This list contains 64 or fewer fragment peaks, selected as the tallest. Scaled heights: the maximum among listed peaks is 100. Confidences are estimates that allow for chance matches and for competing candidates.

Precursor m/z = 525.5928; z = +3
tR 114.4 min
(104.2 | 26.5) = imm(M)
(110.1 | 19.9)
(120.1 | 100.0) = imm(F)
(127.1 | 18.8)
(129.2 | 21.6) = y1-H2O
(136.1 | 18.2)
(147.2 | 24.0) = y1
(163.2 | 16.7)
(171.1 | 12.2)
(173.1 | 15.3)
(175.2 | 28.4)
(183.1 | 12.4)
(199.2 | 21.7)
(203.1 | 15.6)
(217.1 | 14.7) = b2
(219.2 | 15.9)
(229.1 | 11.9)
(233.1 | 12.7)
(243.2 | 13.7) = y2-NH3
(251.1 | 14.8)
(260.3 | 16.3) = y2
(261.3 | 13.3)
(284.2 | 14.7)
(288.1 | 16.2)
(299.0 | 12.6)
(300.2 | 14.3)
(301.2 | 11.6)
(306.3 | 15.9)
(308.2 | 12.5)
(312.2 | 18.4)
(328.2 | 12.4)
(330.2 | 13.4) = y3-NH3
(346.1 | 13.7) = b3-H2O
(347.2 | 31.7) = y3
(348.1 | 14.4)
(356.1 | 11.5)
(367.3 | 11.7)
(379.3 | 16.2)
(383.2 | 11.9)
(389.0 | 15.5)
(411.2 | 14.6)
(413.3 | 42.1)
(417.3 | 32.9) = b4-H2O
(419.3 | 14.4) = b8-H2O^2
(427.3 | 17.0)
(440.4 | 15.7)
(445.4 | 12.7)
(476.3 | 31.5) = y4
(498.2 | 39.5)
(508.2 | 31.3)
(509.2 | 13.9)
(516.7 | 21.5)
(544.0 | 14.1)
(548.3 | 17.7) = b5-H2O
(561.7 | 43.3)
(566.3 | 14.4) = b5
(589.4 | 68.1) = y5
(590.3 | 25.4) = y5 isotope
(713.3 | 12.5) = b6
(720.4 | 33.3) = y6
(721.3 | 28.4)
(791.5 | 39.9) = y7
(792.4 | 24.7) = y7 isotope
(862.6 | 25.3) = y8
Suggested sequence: ESFAMFAAMLESLK - firm
Modified residues: none | Calculated monoisotopic mass: 1573.7520 Da | Cleavages seen: 10 of 13 | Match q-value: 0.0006

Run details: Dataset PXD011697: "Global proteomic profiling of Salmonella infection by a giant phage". Derived from Salmonella phage SPN3US. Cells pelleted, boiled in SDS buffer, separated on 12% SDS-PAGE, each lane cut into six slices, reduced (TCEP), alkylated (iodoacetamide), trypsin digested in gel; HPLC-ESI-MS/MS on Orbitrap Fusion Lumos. Protease used: trypsin. Spectrometer: Orbitrap Fusion Lumos. Low-resolution MS/MS; allow 0.5 m/z on fragment masses.